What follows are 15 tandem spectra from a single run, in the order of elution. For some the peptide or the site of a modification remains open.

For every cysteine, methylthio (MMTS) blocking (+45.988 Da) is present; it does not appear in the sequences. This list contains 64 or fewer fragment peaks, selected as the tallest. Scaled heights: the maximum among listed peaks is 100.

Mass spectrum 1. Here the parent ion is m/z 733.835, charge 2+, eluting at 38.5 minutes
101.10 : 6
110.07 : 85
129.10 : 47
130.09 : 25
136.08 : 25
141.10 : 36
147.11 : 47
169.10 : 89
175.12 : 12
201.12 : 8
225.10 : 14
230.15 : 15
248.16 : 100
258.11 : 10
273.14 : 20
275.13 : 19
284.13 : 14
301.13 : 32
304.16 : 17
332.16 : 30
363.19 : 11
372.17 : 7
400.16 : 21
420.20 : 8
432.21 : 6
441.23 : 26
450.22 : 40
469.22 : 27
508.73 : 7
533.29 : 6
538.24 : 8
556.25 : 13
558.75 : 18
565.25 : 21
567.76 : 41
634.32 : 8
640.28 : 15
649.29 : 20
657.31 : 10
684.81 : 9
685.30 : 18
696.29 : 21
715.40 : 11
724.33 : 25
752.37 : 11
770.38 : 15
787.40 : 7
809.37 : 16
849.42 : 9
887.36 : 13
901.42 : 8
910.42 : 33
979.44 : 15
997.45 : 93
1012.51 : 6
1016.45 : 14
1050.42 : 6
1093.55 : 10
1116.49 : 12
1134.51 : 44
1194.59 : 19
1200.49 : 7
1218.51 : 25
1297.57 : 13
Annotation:
mz,ion
248.16,y2
997.45,y9
169.10,b2
110.07,immonium H
147.11,y1
129.10,y1-H2O
1134.51,y10
567.76,y10++
450.22,y4
141.10,a2
910.42,y8
301.13,internal YH
332.16,b3
469.22,b4
441.23,a4
136.08,immonium Y
724.33,parent-H2O++
130.09,y1-NH3
1218.51,b11
696.29,y6
565.25,y5
649.29,y11++
273.14,internal YH-CO
558.75,y10-H2O++
809.37,y7
640.28,y11-H2O++
979.44,y9-H2O
230.15,y2-H2O
770.38,b7
1016.45,b9
225.10,internal HS
556.25,b5
1297.57,y11
1116.49,y10-H2O
363.19,y3
752.37,b7-H2O
657.31,b6
684.81,y12++
901.42,b8
538.24,b5-H2O
508.73,b9++
372.17,internal AYH
1200.49,b11-H2O
432.21,y4-H2O
Assignment: PAYHSTLMDSDTK selected as M+1 (0.99)
Calculated mass: 1464.6555 Da; Residues whose order the peaks leave open: none

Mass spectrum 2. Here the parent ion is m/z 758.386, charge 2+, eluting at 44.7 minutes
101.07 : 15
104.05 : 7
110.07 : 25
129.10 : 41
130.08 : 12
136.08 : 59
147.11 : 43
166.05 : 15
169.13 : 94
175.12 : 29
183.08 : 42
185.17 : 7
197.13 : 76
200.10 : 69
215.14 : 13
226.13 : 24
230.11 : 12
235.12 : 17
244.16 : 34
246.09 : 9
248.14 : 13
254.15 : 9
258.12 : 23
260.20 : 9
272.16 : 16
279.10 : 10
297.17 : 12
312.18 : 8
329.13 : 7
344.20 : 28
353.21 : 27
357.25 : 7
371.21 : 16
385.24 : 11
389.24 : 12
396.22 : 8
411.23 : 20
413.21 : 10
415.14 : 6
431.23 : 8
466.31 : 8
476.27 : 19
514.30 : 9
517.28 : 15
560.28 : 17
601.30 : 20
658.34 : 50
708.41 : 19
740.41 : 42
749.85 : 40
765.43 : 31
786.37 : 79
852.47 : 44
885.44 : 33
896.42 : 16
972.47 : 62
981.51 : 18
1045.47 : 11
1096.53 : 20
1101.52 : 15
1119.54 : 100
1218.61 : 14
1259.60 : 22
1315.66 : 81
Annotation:
mz,ion
1119.54,y10
1315.66,y12
786.37,y7
200.10,b2
972.47,y9
658.34,y12++
147.11,y1
183.08,b2-NH3
885.44,y8
344.20,internal PVF
110.07,immonium H
601.30,y5
560.28,y10++
1101.52,y10-H2O
101.07,immonium Q
1218.61,y11
431.23,internal PVFS
396.22,b4
Assignment: AQPVFSVGQSEHTK selected as M+1 (0.99)
Calculated mass: 1513.7525 Da; Residues whose order the peaks leave open: A1-Q2, G8-Q9, S10-T13

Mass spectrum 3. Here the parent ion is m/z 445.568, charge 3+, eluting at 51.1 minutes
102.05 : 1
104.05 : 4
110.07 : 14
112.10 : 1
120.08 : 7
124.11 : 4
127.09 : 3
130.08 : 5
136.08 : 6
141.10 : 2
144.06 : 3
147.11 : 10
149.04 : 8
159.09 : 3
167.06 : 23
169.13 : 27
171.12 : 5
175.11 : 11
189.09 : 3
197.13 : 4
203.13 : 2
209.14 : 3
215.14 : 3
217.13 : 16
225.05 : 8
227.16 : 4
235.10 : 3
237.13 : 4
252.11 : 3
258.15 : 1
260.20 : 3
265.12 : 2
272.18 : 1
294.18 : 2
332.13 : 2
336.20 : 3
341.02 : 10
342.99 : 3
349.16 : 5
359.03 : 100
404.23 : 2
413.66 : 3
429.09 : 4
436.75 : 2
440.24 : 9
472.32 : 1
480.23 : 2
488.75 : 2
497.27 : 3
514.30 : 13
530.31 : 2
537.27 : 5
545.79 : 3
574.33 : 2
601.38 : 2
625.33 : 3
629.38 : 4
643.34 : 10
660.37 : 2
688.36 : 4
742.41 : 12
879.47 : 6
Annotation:
mz,ion
110.07,immonium H
514.30,y4
742.41,y6
643.34,y5
440.24,y7++
879.47,y7
349.16,internal PNH
537.27,y9-NH3++
104.05,immonium M
545.79,y9++
625.33,y5-H2O
488.75,y8-NH3++
Assignment: IMPNHVEPLER (0.99)
Calculated mass: 1333.6813 Da; Residues whose order the peaks leave open: I1-M2, P3-N4, P8-R11

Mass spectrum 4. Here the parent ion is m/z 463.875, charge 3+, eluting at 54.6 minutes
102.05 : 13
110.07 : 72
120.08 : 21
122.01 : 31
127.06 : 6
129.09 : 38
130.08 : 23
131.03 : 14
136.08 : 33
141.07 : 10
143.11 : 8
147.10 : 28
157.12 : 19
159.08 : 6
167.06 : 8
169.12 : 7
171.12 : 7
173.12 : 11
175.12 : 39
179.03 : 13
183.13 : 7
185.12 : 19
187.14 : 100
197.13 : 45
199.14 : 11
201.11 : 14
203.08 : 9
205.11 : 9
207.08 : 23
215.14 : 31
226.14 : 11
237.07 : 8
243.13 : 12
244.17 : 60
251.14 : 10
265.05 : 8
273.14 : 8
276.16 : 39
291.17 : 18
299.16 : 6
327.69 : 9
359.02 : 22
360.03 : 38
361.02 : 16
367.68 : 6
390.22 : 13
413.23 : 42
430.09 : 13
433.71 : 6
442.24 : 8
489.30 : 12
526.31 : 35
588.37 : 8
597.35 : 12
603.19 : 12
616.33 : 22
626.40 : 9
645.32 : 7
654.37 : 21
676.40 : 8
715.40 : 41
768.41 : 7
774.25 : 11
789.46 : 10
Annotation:
mz,ion
110.07,immonium H
413.23,y3
276.16,y2
175.12,y1
526.31,y4
654.37,y6
597.35,y5
603.19,b5-H2O
774.25,b7-H2O
327.69,y6++
768.41,y7
433.71,y8-NH3++
Assignment: QLCDDNGALHTR selected as M+1 (0.99)
Calculated mass: 1387.5973 Da; Residues whose order the peaks leave open: Q1-D5

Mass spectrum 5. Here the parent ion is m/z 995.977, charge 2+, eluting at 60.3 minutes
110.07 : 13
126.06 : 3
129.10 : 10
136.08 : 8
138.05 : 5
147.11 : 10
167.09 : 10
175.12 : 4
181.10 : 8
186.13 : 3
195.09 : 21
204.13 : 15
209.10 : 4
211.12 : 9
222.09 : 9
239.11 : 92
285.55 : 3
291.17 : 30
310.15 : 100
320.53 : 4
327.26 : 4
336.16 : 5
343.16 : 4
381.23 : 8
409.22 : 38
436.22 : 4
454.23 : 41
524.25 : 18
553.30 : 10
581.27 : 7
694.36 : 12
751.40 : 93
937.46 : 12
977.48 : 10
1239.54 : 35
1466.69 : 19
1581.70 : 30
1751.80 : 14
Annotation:
mz,ion
310.15,b3
751.40,y7
239.11,b2
454.23,y4
409.22,b4
1239.54,b12
291.17,y3
1581.70,y15
1466.69,y14
524.25,b5
204.13,y2
1751.80,y17
110.07,immonium H
694.36,b7
937.46,y9
129.10,y1-H2O
147.11,y1
553.30,y5
211.12,a2
381.23,a4
136.08,immonium Y
581.27,b6
436.22,y4-H2O
209.10,internal HA
343.16,internal AVN(+0.98)G
186.13,y2-H2O
Assignment: THAVN(+0.98)GITEEADPTVYSGK selected as M+1 (0.90)
Calculated mass: 1988.9327 Da; Residues whose order the peaks leave open: T1-H2, T8-E10, A11-D12, P13-T14

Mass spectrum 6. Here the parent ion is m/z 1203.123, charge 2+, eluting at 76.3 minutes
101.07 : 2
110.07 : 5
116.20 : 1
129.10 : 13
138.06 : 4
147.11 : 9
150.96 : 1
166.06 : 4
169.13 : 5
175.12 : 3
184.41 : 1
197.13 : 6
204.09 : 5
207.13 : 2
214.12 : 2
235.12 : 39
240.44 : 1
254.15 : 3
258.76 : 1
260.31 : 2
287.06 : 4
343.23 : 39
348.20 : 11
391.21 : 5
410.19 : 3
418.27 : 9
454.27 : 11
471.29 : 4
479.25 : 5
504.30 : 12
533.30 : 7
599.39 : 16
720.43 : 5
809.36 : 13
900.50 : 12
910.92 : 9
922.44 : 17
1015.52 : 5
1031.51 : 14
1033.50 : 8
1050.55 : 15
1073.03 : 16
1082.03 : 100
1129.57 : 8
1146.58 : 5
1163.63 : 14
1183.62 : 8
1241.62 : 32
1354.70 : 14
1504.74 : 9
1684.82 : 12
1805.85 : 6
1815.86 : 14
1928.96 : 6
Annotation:
mz,ion
1082.03,y18++
343.23,y3
235.12,internal PH
1241.62,y10
1073.03,y18-H2O++
599.39,y5
1050.55,b9
1354.70,y11
1815.86,y15
1031.51,b17++
1163.63,b10
129.10,y1-H2O
900.50,y7
1684.82,y14
454.27,y4-NH3
348.20,internal PHL
1504.74,b13
147.11,y1
1129.57,b19++
1033.50,y17++
1805.85,b15
1928.96,y16
197.13,internal PV
1015.52,y8
720.43,b6
1146.58,b10-NH3
169.13,internal PV-CO
110.07,immonium H
471.29,y4
207.13,internal PH-CO
101.07,immonium Q
Assignment: IKPHLMSQDLPEDWDKQPVK selected as M+1 (0.99)
Calculated mass: 2403.2257 Da; Residues whose order the peaks leave open: I1-K2, S7-D9, P11-E12, W14-D15, P18-V19

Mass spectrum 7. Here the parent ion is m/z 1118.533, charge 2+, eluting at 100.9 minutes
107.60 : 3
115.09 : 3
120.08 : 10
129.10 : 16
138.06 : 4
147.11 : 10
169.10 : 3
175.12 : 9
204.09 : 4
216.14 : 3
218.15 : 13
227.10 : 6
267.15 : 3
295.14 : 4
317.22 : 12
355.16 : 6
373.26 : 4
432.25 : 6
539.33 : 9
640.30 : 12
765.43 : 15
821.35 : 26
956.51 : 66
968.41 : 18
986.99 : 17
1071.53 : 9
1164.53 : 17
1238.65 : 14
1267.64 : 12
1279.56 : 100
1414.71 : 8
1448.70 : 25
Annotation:
mz,ion
1279.56,b11
956.51,y9
821.35,b7
968.41,b8
986.99,y18++
1164.53,b10
129.10,y1-H2O
218.15,y2
1267.64,y12
640.30,internal PEQGLD
317.22,y3
120.08,immonium F
147.11,y1
1071.53,y10
1414.71,y13
227.10,internal PE
432.25,y4
355.16,internal PEQ
Assignment: FDEGRTDFPVDPEQGLDVAK selected as M+1 (0.90)
Calculated mass: 2234.0491 Da; Residues whose order the peaks leave open: F1-D2, E3-D7, P9-V10, P12-L16

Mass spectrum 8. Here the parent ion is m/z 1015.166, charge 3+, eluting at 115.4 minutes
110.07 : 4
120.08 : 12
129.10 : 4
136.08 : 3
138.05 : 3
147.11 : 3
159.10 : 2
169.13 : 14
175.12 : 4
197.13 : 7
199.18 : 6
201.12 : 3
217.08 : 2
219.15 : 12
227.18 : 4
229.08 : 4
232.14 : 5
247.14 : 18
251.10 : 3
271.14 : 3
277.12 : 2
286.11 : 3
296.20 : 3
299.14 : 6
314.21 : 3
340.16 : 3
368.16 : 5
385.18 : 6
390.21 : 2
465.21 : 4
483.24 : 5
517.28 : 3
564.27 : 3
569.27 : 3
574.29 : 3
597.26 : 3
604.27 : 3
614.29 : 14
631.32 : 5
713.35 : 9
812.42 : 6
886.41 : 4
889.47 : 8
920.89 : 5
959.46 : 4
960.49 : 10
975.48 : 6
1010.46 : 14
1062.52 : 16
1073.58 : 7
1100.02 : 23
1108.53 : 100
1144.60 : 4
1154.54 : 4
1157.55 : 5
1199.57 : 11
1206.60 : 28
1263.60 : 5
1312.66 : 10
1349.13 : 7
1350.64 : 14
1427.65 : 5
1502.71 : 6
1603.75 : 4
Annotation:
mz,ion
1108.53,y19++
1206.60,y21++
1100.02,y19-NH3++
247.14,b2
1062.52,y9
614.29,y5
1010.46,y17++
120.08,immonium F
219.15,a2
1199.57,y10
1312.66,y11
713.35,y6
197.13,internal PV
1349.13,y24++
975.48,y8
812.42,y7
385.18,internal VGNN
1263.60,y22++
483.24,y4
232.14,y2
631.32,b6
886.41,y15++
110.07,immonium H
175.12,y1
201.12,internal VT
597.26,y5-NH3
136.08,immonium Y
271.14,internal VGN
286.11,internal GNN
574.29,internal PVTFE
251.10,internal SY
517.28,b5
296.20,internal VPV
277.12,internal FE
217.08,internal TD
Assignment: VFVGNNPVPVTFENTDLHSYVVMNHGR selected as M+1 (0.99)
Calculated mass: 3041.4818 Da; Residues whose order the peaks leave open: V1-F2, G4-N5, P7-V8, P9-V10, T11-F12, E13-D16, N24-H25

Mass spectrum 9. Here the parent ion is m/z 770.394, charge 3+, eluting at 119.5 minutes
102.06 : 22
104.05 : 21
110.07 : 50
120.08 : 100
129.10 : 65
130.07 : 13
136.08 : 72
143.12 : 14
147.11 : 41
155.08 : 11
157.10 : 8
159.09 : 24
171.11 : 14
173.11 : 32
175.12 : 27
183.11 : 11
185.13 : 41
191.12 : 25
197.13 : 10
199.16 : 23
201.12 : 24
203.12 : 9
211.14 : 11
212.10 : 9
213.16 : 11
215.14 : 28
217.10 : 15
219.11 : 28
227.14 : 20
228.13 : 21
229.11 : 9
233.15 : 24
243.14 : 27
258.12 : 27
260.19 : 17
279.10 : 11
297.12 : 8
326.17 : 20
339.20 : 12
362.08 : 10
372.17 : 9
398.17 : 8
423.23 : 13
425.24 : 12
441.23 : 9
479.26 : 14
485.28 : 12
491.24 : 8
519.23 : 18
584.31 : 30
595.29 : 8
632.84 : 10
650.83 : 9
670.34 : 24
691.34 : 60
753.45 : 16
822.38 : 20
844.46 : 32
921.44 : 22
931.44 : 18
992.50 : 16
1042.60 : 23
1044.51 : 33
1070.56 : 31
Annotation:
mz,ion
120.08,immonium F
136.08,immonium Y
110.07,immonium H
1044.51,b9
844.46,y7
1070.56,y9
584.31,y10++
175.12,y1
102.06,immonium E
326.17,internal DLP
519.23,b4
931.44,b8
423.23,internal DLPP
485.28,y4
632.84,y11++
491.24,a4
Assignment: FSFHPISDLPPPEPYVPVNR selected as M+1 (0.90)
Calculated mass: 2307.1688 Da; Residues whose order the peaks leave open: F1-H4, P5-D8, P12-E13, P14-V16, P17-N19
Likely also present: AFIGKPAPDFTATAVMPDGQFK [z=3] - b2 219.11, y4 479.26, y6 691.34, y7 822.38, y8 921.44

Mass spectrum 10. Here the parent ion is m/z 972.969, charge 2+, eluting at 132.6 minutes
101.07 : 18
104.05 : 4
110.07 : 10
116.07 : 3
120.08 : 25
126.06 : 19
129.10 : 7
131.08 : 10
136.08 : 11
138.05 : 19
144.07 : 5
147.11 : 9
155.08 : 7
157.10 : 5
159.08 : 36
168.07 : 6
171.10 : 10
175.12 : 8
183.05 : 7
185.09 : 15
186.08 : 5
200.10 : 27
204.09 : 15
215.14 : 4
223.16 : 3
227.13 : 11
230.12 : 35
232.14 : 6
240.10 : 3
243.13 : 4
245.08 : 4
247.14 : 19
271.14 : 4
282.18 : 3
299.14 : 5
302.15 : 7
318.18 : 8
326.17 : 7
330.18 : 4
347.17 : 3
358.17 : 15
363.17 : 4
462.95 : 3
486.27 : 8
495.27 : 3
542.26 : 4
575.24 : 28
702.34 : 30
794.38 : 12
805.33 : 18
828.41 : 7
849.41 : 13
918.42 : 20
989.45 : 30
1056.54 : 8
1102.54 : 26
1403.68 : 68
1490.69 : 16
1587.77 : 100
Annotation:
mz,ion
1587.77,y15
1403.68,y13
159.08,b2
230.12,b3
989.45,y9
702.34,y13++
575.24,y5
200.10,internal AQ
1102.54,y10
120.08,immonium F
918.42,y8
101.07,immonium Q
805.33,y7
358.17,b4
185.09,internal PS
849.41,y16-H2O++
794.38,y15++
131.08,a2
318.18,internal GFL
486.27,internal PGFLA
175.12,y1
302.15,internal PGF
155.08,internal PG
157.10,internal PS-CO
215.14,internal LT
330.18,a4
271.14,internal AAQ
542.26,b6
Assignment: SAAQPSPGFLALTEPCGPR (0.99)
Calculated mass: 1943.9234 Da; Residues whose order the peaks leave open: S1-A2, P5-S6, P7-F9, T13-E14, P15-P18

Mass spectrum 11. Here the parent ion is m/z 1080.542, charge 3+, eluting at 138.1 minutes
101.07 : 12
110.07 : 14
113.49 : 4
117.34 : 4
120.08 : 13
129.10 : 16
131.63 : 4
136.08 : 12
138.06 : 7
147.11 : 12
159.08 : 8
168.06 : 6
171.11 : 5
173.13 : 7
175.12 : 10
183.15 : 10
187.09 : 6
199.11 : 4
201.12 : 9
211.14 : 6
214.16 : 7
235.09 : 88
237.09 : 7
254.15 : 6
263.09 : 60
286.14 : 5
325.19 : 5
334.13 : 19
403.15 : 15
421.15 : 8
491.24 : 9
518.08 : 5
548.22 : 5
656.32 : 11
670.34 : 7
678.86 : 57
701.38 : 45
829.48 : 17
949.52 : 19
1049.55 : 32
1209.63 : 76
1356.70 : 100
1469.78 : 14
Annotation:
mz,ion
1356.70,y12
235.09,a2
1209.63,y22++
263.09,b2
678.86,y12++
701.38,y6
334.13,b3
829.48,y7
129.10,y1-H2O
403.15,b4-H2O
1469.78,y13
110.07,immonium H
120.08,immonium F
147.11,y1
101.07,immonium Q
656.32,internal PLDSDK
183.15,internal LP-CO
201.12,internal SL
491.24,y4
421.15,b4
159.08,internal AS
670.34,y12-NH3++
173.13,internal SL-CO
211.14,internal LP
325.19,internal PIN
286.14,internal LN(+0.98)G
171.11,internal AV
Assignment: CIASLN(+0.98)GDPAVHGFIVQLPLDSDKPINTEK selected as M+1 (0.90)
Calculated mass: 3237.6050 Da; Residues whose order the peaks leave open: C1-I2, L5-D8, P9-Q17, P19-D23, P25-I26, N27-E29

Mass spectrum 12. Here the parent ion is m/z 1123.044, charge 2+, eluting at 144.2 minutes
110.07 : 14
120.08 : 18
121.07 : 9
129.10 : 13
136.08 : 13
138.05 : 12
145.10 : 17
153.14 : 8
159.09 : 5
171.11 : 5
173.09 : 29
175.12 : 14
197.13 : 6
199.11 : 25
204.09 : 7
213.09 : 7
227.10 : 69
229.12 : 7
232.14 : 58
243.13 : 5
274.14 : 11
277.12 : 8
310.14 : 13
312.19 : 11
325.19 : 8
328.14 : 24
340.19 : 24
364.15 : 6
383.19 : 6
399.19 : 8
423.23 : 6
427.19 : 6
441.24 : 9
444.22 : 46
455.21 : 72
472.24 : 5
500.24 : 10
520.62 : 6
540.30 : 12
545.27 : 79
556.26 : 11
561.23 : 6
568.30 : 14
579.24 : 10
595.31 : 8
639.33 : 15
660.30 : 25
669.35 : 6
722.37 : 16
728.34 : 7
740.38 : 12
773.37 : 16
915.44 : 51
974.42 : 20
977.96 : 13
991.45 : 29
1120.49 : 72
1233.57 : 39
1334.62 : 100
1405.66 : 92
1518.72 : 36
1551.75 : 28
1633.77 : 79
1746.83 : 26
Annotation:
mz,ion
1551.75,b13
110.07,immonium H
175.12,y1
556.26,b5
669.35,b6
243.13,b2
Assignment: LEEPSLRCVELVHEEMQR selected as M+2 (0.35); other (0.65)

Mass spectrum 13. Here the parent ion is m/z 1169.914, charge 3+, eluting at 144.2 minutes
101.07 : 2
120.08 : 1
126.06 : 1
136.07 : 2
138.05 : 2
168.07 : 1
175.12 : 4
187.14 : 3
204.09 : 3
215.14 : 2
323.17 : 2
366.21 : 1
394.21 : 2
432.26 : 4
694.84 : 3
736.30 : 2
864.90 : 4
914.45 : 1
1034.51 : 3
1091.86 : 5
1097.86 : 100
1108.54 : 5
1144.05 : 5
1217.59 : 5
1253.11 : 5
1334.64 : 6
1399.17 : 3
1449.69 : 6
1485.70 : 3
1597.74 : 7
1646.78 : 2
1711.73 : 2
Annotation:
mz,ion
1097.86,y30+++
1597.74,y29++
1449.69,y26++
1334.64,y24++
1144.05,y21++
1108.54,y20++
1217.59,y22++
1253.11,y23++
432.26,y4
864.90,y16++
175.12,y1
1485.70,y14-H2O
187.14,a2
694.84,y13++
1399.17,y25++
394.21,internal PPQA
323.17,internal PPQ
101.07,immonium Q
215.14,b2
136.07,immonium Y
914.45,y17++
120.08,immonium F
Assignment: TLPPQATEYAFAFIQVPQDEEARADAVDSAVR selected as M+2 (0.85); other (0.15)
Calculated mass: 3504.7161 Da; Residues whose order the peaks leave open: T1-L2, P4-A6, F13-Q15, P17-D19, E20-D28, S29-V31

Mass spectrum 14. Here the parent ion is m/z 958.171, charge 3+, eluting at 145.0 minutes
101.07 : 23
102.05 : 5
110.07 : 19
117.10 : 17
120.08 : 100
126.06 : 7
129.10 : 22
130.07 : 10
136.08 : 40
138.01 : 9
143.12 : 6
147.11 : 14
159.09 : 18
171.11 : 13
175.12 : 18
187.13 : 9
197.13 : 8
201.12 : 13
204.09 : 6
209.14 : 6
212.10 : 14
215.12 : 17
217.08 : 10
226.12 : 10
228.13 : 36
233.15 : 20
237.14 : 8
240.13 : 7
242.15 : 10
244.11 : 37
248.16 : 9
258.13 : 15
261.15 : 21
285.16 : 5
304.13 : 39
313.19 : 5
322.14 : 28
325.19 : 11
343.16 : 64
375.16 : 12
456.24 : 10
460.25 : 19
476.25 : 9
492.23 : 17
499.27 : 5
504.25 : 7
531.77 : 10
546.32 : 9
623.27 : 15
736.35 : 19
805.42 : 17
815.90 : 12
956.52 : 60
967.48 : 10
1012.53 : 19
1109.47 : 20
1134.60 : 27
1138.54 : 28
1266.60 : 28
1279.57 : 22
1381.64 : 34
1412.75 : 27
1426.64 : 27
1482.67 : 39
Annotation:
mz,ion
120.08,immonium F
343.16,b3
228.13,b2
1412.75,y12
101.07,immonium Q
129.10,y1-H2O
110.07,immonium H
1012.53,y18++
805.42,y7
147.11,y1
456.24,b4
248.16,y2
546.32,y5
504.25,internal QDLF
Assignment: VQDLFGSVGLNVNNPHFLIMQGQITK selected as M+3 (0.30); VQDLFGSVGLN(+0.98)VNNPHFLIMQGQITK selected as M+2 (0.25); VQDLFGSVGLNVN(+0.98)NPHFLIMQGQITK selected as M+2 (0.20); VQDLFGSVGLNVNN(+0.98)PHFLIMQGQITK selected as M+2 (0.15)

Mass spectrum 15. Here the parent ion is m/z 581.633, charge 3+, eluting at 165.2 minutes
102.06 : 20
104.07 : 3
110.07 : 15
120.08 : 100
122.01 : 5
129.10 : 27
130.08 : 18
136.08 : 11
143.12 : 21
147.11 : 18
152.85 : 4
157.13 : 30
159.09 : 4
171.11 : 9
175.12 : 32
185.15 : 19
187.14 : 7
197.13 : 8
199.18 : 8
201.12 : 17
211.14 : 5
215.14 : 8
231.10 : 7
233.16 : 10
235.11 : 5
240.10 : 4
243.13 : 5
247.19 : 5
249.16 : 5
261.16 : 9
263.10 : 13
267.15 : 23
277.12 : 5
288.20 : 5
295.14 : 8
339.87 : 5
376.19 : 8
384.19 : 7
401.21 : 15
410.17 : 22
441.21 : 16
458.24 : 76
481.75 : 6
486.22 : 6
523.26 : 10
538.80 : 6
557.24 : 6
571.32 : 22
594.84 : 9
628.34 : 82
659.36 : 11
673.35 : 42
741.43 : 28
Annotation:
mz,ion
120.08,immonium F
628.34,y6
458.24,y4
175.12,y1
741.43,y7
267.15,a2
410.17,b3
571.32,y5
143.12,internal LG-CO
102.06,immonium E
441.21,y4-NH3
401.21,y3
263.10,internal FD
233.16,internal FL-CO
523.26,internal FDFL
261.16,internal FL
171.11,internal LG
197.13,internal LT-H2O
215.14,internal LT
295.14,b2
231.10,internal TE
187.14,internal LT-CO
384.19,y3-NH3
557.24,b4
243.13,internal EL
235.11,internal FD-CO
Assignment: FFDFLTTELGLGPER selected as M+1 (0.99)
Calculated mass: 1740.8723 Da; Residues whose order the peaks leave open: L5-E8, P13-E14

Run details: Sampled organism(s): Gallus gallus. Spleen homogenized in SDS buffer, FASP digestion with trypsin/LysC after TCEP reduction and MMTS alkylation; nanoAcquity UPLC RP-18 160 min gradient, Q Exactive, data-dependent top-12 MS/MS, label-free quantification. The sample: strain: specific-pathogen-free White Leghorn; material: spleen; time: 4 days post-infection. Protease used: trypsin. The instrument used was Q Exactive.